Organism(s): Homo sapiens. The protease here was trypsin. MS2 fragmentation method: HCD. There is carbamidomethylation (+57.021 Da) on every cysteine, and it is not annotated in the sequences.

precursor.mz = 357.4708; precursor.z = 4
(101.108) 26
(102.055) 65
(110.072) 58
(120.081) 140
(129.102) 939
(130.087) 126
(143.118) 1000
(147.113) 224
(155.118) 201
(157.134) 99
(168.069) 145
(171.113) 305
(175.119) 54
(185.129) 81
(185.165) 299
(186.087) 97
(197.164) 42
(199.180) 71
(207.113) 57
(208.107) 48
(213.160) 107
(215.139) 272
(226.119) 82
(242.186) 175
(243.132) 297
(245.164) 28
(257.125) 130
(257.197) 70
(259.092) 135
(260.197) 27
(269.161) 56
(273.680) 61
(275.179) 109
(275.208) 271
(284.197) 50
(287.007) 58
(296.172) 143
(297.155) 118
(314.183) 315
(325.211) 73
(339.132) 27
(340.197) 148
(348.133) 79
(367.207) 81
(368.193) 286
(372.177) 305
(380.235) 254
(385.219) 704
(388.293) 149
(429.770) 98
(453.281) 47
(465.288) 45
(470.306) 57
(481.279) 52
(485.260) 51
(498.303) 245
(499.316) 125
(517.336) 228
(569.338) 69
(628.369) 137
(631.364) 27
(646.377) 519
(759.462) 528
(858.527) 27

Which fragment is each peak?
147.113 y1
275.208 y2
388.293 y3
517.336 y4
646.377 y5
759.462 y6
380.235 y6^2
858.527 y7
429.770 y7^2
465.288 y8^2
314.183 b3
385.219 b4
498.303 b5
569.338 b6
129.102 y1-18
130.087 y1-17
257.197 y2-18
628.369 y5-18
226.119 b2-17
296.172 b3-18
297.155 b3-17
367.207 b4-18
368.193 b4-17
481.279 b5-17
101.108 a1
470.306 a5
143.118 int AV-28
157.134 int AI-28
171.113 int AV
185.129 int AI
185.165 int VL-28
186.087 int NA
213.160 int VL
215.139 int LE-28
242.186 int LK
243.132 int LE
257.125 int NAA
259.092 int EE
284.197 int IAV
372.177 int LEE
485.260 int LEEL
102.055 imm(E)

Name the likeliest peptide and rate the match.
KNAAIAVLEELKK, near certain, 99%

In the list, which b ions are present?
b3, b4, b5 and b6.

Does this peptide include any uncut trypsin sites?
2, after K1 and K12.

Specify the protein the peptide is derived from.
Double-stranded RNA-binding protein Staufen homolog 1 (STAU1, O95793), residues 239 to 251.